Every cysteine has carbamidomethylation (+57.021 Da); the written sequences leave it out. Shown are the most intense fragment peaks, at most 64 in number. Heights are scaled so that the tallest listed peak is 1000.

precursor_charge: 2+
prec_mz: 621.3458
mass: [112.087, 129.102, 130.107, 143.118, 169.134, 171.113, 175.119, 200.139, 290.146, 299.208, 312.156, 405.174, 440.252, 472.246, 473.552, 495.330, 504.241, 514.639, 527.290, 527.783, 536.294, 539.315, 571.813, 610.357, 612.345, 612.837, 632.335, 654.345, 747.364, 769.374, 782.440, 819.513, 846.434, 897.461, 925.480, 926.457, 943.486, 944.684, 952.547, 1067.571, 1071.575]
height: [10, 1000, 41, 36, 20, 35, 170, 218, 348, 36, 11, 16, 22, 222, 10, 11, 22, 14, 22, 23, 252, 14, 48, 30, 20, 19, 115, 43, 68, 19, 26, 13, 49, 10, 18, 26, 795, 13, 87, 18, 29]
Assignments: 175.119 y1; 290.146 y2; 405.174 y3; 504.241 y4; 632.335 y5; 747.364 y6; 846.434 y7; 943.486 y8; 472.246 y8^2; 1071.575 y9; 536.294 y9^2; 571.813 y10^2; 171.113 b2; 299.208 b3; 495.330 b5; 610.357 b6; 952.547 b9; 1067.571 b10; 925.480 y8-H2O; 926.457 y8-NH3; 527.290 y9-H2O^2; 527.783 y9-NH3^2; 819.513 b8-H2O; 143.118 a2; 612.345 precursor-H2O^2; 612.837 precursor-NH3^2; 200.139 internal AK; 312.156 internal PVD; 440.252 internal KPVD; 654.345 internal PVDKVD; 112.087 Imm-R-NH3
Ranked matches:
1. VAKPVDKVDDR, probability 99%
Modifications: none; Explained intensity: 71%; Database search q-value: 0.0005; From protein: Peptide deformylase (def-1, Q2T2B2); Measured neutral mass: 1240.677 Da; Order taken from the database: none

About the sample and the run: Species listed for the study: Homo sapiens and Burkholderia thailandensis. The sample: extract: total lysate (input); fraction: gel band 9. The digestion used trypsin. Acquisition was done on Q Exactive.